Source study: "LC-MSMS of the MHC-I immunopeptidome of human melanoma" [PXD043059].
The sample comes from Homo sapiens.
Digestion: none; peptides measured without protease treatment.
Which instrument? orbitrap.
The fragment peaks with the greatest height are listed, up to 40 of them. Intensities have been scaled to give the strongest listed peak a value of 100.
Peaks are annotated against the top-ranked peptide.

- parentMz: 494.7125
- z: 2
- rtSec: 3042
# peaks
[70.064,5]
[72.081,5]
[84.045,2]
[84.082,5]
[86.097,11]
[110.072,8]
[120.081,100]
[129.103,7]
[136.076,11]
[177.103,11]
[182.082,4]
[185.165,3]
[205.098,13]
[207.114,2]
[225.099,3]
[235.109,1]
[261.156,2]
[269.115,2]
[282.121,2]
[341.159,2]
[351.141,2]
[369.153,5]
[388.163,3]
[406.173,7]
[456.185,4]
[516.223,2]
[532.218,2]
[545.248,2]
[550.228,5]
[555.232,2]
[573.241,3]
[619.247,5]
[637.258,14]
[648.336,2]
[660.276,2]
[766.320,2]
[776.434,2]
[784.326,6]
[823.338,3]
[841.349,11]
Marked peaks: 110.072: immonium H, 120.081: immonium F, 136.076: immonium Y, 177.103: a2, 182.082: y1, 205.098: b2, 207.114: int FS-CO, 225.099: int SH, 235.109: int FS, 269.115: y2, 282.121: int GSH, 369.153: int SGSH, 388.163: y3-H2O, 406.173: y3, 532.218: y5-H2O, 550.228: y5, 619.247: y6-H2O, 637.258: y6, 766.320: y7-H2O, 784.326: y7, 823.338: y8-H2O, 841.349: y8
Best match: FGFSGSHSY
Probability: 0.99
Formula: C46H57N11O14
Monoisotopic mass: 987.4086 Da
Intensity explained: 78%
Backbone bonds with an ion: 7 of 8
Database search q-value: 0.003
Source protein: Seizure 6-like protein 2 (SEZ6L2, Q6UXD5)
Precursor neutral mass: 987.410 Da
Stretches of unproven order: G5-S6